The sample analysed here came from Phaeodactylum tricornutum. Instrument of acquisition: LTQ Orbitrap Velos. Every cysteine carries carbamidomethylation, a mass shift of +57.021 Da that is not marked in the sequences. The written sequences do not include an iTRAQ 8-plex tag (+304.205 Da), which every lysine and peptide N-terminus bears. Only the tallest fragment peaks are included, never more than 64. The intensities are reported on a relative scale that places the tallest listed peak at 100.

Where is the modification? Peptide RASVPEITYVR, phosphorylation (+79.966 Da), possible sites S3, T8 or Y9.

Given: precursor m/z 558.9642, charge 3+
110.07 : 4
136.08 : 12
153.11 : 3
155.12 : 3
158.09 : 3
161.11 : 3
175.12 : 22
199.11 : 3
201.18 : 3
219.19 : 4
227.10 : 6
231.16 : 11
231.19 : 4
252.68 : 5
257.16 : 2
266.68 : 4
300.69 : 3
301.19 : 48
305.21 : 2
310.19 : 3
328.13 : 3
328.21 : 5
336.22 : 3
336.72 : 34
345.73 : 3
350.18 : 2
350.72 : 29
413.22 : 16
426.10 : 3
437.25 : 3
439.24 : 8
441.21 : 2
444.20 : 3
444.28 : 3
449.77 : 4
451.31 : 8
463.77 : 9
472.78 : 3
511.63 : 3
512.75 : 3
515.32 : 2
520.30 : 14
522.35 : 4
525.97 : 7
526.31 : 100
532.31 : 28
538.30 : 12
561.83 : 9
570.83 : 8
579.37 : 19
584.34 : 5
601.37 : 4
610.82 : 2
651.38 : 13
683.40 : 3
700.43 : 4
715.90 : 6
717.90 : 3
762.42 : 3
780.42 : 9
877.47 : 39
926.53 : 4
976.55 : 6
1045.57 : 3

Localized to S3: RAS(ph)VPEITYVR. Localization to S3 is in line with y4 at 538.30, y5 at 651.38 and y7 at 877.47; localization to T8 is not. Take y4 at 538.30, y5 at 651.38 and y7 at 877.47: this evidence fits S3 and not Y9.

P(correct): 99%
Assigned peaks: 136.08 -> immonium Y | 158.09 -> y1-NH3 | 175.12 -> y1 | 199.11 -> internal PE-CO | 227.10 -> internal PE | 231.16 -> b1²⁺ | 257.16 -> y2-NH3 | 266.68 -> b2²⁺ | 301.19 -> b3-H3PO4²⁺ | 305.21 -> cleaved tag | 350.18 -> b3²⁺ | 350.72 -> b4-H3PO4²⁺ | 437.25 -> y3 | 439.24 -> y7²⁺ | 463.77 -> b6-H3PO4²⁺ | 512.75 -> b6²⁺ | 515.32 -> b2-NH3 | 526.31 -> precursor-H3PO4³⁺ | 538.30 -> y4 | 570.83 -> b8-H3PO4²⁺ | 601.37 -> b3-H3PO4 | 610.82 -> b8-H2O²⁺ | 651.38 -> y5 | 700.43 -> b4-H3PO4 | 762.42 -> y6-H2O | 780.42 -> y6 | 877.47 -> y7 | 926.53 -> b6-H3PO4 | 976.55 -> y8 | 1045.57 -> y9-H3PO4